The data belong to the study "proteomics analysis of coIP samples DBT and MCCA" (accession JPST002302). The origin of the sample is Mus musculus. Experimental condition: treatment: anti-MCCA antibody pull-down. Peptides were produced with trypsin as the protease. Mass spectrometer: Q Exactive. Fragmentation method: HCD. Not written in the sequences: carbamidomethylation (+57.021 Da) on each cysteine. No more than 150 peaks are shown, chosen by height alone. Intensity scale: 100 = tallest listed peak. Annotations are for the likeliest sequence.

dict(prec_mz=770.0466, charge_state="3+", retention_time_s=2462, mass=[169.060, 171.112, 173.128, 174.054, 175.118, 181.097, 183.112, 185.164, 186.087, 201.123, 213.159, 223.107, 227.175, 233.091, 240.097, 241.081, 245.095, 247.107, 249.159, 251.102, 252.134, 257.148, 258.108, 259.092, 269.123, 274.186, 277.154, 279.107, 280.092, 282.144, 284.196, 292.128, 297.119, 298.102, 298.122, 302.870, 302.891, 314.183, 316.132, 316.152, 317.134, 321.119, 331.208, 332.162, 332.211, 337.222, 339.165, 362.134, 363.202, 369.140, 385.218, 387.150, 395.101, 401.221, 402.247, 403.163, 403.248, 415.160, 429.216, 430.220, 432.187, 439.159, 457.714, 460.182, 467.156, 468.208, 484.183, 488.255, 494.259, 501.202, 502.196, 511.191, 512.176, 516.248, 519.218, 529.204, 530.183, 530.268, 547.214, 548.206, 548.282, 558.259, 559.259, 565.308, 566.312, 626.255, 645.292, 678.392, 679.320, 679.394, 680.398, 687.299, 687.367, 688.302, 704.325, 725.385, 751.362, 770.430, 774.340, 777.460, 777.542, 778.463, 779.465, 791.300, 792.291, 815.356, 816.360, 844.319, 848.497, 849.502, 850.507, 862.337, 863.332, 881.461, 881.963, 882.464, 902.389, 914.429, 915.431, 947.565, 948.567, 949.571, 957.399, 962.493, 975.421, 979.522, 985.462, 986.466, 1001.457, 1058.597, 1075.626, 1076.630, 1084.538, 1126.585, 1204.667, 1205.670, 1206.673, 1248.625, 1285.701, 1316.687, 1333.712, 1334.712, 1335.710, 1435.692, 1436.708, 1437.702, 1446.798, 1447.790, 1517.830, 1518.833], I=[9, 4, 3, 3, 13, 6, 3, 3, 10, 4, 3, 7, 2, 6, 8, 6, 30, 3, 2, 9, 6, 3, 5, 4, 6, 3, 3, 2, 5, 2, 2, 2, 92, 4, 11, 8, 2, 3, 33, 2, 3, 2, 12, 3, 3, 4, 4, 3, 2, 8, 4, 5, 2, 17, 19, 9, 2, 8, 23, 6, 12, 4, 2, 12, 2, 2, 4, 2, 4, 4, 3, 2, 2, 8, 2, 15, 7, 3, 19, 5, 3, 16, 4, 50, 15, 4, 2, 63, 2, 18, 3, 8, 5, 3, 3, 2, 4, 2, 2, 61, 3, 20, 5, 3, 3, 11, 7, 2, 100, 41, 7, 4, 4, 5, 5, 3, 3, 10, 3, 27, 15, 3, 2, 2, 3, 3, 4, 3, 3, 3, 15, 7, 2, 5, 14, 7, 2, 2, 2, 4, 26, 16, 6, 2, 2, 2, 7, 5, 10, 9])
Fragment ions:
- b2, 169.060
- VA internal, 171.112
- y1, 175.118
- VI-CO internal, 185.164
- GQ internal, 186.087
- VI internal, 213.159
- YS-CO internal, 223.107
- YS-H2O internal, 233.091
- EQ-H2O internal, 240.097
- EE-H2O internal, 241.081
- PM[+15.9949] internal, 245.095
- IY-CO internal, 249.159
- YS internal, 251.102
- EQ internal, 258.108
- EE internal, 259.092
- a3, 269.123
- y2, 274.186
- IY internal, 277.154
- b3-H2O, 279.107
- b3-NH3, 280.092
- AVI internal, 284.196
- QY internal, 292.128
- b3, 297.119
- b3 isotope, 298.122
- y3-NH3, 314.183
- PM[+15.9949]A internal, 316.132
- PM[+15.9949]A internal isotope, 317.134
- y3, 331.208
- M[+15.9949]AI internal, 332.162
- y3 isotope, 332.211
- EEQ-H2O internal, 369.140
- y4-NH3, 385.218
- EEQ internal, 387.150
- y4, 402.247
- SPM[+15.9949]A internal, 403.163
- y4 isotope, 403.248
- PM[+15.9949]AI internal, 429.216
- PM[+15.9949]AI internal isotope, 430.220
- a4, 432.187
- b4, 460.182
- a5, 519.218
- b5-H2O, 529.204
- b5-NH3, 530.183
- b5, 547.214
- y5-NH3, 548.282
- PM[+15.9949]AIE internal, 558.259
- PM[+15.9949]AIE internal isotope, 559.259
- y5, 565.308
- y5 isotope, 566.312
- b6-H2O, 626.255
- y6, 678.392
- y6 isotope, 679.394
- y6 2nd isotope, 680.398
- PM[+15.9949]AIEE internal, 687.299
- PM[+15.9949]AIEE internal isotope, 688.302
- y7, 777.460
- y7 isotope, 778.463
- y7 2nd isotope, 779.465
- b7, 791.300
- y8, 848.497
- y8 isotope, 849.502
- y8 2nd isotope, 850.507
- b8, 862.337
- y16++, 881.461
- y16++ isotope, 881.963
- y16++ 2nd isotope, 882.464
- y9, 947.565
- y9 isotope, 948.567
- y9 2nd isotope, 949.571
- b9, 975.421
- y10-NH3, 1058.597
- y10, 1075.626
- y10 isotope, 1076.630
- y11, 1204.667
- y11 isotope, 1205.670
- y11 2nd isotope, 1206.673
- y12-NH3, 1316.687
- y12, 1333.712
- y12 isotope, 1334.712
- y12 2nd isotope, 1335.710
- y13, 1446.798
- y13 isotope, 1447.790
- y14, 1517.830
- y14 isotope, 1518.833
Candidate peptides:
#1 [-17.0265]-QGQYSPM[+15.9949]AIEEQVAVIYAGVR: 99%
PTMs: cyclisation to pyroglutamate on the N-terminus and oxidation on M7
Elemental formula: C102H158N26O33S
Calculated mass: 2307.1205 Da
Share of listed intensity explained: 81%
Cleavages seen: 18 of 20
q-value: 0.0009
Protein match: ATP synthase F(1) complex subunit alpha, mitochondrial (Atp5f1a, Q03265)
Protein positions: 473-493
Observed mass: 2307.118 Da
Residues whose order the peaks leave open: Q1-G2, P6-M7